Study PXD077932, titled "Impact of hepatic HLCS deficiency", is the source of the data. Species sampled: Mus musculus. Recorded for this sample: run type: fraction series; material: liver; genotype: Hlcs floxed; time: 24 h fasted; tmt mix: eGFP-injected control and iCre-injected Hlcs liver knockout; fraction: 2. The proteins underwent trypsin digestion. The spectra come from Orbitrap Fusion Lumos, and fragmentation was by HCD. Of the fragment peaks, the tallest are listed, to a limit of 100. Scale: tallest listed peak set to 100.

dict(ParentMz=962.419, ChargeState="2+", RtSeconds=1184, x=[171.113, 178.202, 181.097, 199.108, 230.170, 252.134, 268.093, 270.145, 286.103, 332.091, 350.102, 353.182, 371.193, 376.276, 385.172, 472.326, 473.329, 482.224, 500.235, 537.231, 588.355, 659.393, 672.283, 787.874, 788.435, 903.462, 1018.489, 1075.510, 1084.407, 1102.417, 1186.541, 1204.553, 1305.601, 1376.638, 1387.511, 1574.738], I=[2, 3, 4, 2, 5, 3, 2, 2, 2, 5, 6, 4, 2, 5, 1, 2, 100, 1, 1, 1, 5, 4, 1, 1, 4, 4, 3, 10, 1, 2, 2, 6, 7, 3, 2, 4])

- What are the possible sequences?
  #1 DSM[Oxidation]PTATEGDDEADPK[TMT6plex], almost certain, 99%

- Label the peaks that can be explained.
  y1 376.276 | y2 473.329 | y3 588.355 | y4 659.393 | y5 788.435 | y6 903.462 | y7 1018.489 | y8 1075.510 | y9 1204.553 | y10 1305.601 | y11 1376.638 | y13 1574.738 | y13 2+ 787.874 | b3 350.102 | y9-H2O 1186.541 | b3-CH4SO 286.103 | b3-H2O 332.091 | b14-CH4SO 1387.511 | int. PT-CO 171.113 | int. PT-H2O 181.097 | int. PT 199.108 | int. PTA-H2O 252.134 | int. PTA 270.145 | int. PTAT 371.193 | int. PTATE 500.235 | whole tag 230.170

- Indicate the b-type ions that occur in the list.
  b3.

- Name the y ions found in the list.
  y1, y2, y3, y4, y5, y6, y7, y8, y9, y10, y11 and y13.

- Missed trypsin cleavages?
  Missed cleavages: none.

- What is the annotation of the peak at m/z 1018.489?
  m/z 1018.489 = y7; the last 7 residues (DDEADPK), charge 1+.